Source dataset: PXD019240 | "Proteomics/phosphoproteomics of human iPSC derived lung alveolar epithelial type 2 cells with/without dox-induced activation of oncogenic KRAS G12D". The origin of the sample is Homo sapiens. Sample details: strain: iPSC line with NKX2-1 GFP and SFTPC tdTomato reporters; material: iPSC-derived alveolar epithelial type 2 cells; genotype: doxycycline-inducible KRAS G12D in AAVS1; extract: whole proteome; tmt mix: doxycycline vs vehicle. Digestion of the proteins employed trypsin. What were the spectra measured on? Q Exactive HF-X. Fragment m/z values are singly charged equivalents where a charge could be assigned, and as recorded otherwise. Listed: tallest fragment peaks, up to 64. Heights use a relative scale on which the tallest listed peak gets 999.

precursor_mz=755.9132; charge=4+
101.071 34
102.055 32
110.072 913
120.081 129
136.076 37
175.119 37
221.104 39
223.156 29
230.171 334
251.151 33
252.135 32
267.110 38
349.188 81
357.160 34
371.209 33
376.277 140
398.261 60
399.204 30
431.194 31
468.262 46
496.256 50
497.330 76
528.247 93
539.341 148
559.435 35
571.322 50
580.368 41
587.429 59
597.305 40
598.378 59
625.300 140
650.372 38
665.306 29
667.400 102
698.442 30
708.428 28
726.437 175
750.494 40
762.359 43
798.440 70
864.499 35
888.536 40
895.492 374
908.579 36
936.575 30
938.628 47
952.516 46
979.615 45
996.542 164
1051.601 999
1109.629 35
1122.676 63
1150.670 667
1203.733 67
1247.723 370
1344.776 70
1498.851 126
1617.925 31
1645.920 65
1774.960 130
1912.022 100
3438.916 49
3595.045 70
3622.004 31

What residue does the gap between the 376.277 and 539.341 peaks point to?
A residue mass of 163.063, that of tyrosine (Y), matches the observed gap of 163.064.

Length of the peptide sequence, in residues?
It has 19 residues.

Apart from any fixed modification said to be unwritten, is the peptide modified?
Yes - a TMT 6/10/11-plex tag on the N-terminus, a TMT 6/10/11-plex tag on K1 and a TMT 6/10/11-plex tag on K19.

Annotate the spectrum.
y1 +K[TMT6plex] (376.277), y2 +Y (539.341), y3 +Q (667.400), y4 +M (798.440), y5 +P (895.492), y6 +T (996.542), y7 +I (1109.629), b1 +[TMT6plex]-K[TMT6plex] (587.429), b2 +Y (750.494), b3 +W (936.575), b4 +D (1051.601), b5 +V (1150.670), b6 +P (1247.723), b7 +P (1344.776), b9 +PG (1498.851), b10 +F (1645.920), b11 +E (1774.960), b12 +H (1912.022), y3-NH3 (650.372), a1 (559.435), a3 (908.579), a5 (1122.676), a10 (1617.925), int HI-CO (223.156), int HI (251.151), int PPG (252.135), int EH (267.110), int PPPG (349.188), int PMQ (357.160), int PPGF (399.204), int PGFE (431.194), int PPPGF (496.256), int PPGFE (528.247), int PPPGFE (625.300), int PPGFEH (665.306), immonium Q (101.071), immonium E (102.055), immonium H (110.072), immonium F (120.081), immonium Y (136.076), tag ion (230.171)

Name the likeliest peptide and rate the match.
* [TMT6plex]-K[TMT6plex]YWDVPPPGFEHITPMQYK[TMT6plex]	99%

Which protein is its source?
Splicing factor U2AF 65 kDa subunit (U2AF2, P26368), residues 90 to 108.

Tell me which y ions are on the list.
y1, y2, y3, y4, y5, y6 and y7.

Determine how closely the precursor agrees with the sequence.
The calculated m/z comes out at 755.9132, for an error of -0.1 ppm.